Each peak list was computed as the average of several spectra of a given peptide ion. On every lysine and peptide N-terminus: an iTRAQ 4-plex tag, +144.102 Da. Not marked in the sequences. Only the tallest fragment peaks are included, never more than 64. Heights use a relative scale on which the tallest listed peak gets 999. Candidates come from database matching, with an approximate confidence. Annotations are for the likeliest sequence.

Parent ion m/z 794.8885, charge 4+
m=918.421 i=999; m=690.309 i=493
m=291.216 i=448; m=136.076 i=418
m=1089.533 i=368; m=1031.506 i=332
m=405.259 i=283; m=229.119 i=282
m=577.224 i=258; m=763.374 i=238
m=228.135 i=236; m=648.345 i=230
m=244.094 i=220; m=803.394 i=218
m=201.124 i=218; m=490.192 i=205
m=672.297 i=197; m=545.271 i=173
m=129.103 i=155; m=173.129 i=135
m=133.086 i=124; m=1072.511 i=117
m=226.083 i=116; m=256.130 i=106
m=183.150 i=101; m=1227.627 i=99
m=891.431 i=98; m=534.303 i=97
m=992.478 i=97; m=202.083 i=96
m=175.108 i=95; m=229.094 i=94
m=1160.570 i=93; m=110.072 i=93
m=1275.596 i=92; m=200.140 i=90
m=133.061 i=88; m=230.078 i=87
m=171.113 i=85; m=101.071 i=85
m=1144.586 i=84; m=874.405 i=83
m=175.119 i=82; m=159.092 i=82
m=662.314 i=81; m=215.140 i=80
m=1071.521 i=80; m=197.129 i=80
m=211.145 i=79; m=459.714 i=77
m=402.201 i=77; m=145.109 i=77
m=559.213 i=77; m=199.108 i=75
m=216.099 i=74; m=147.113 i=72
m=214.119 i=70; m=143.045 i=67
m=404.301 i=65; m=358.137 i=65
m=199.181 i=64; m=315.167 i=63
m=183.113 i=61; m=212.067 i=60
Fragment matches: {"291.216": "y1 +K", "405.259": "y2 +N", "534.303": "y3 +E", "648.345": "y4 +N", "763.374": "y5 +D", "891.431": "y6 +Q", "992.478": "y7 +T", "1089.533": "y8 +P", "545.271": "y8²⁺", "1160.570": "y9 +A", "1275.596": "y10 +D", "490.192": "b3 +DDD", "577.224": "b4 +S", "690.309": "b5 +I", "803.394": "b6 +I", "918.421": "b7 +D", "1031.506": "b8 +L", "1144.586": "b9 +L", "874.405": "y6-NH3", "1071.521": "y8-H2O", "1072.511": "y8-NH3", "559.213": "b4-H2O", "672.297": "b5-H2O", "1227.627": "b10-H2O", "662.314": "a5", "171.113": "internal-PT-CO", "173.129": "internal-SI-CO", "183.113": "internal-SI-H2O", "197.129": "internal-LT-H2O", "199.108": "internal-PT", "201.124": "internal-SI", "202.083": "internal-NS", "214.119": "internal-VN", "215.140": "internal-LT", "216.099": "internal-NE-CO", "226.083": "internal-NE-H2O", "229.119": "internal-ID", "230.078": "internal-DN", "244.094": "internal-NE", "315.167": "internal-TVN", "358.137": "internal-NEN", "101.071": "immonium Q", "145.109": "tag ion"}
Shortlist: {"DDDSIIDLLTVNENSIDAPTQDNENK": "99%"}
PTMs: only the fixed ones
Formula: C126[13C]6H214N34[15N]2O54
Matched intensity: 76%
Bonds covered: 17 of 25

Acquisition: Sample origin: Plasmodium falciparum. Dissociation method: HCD.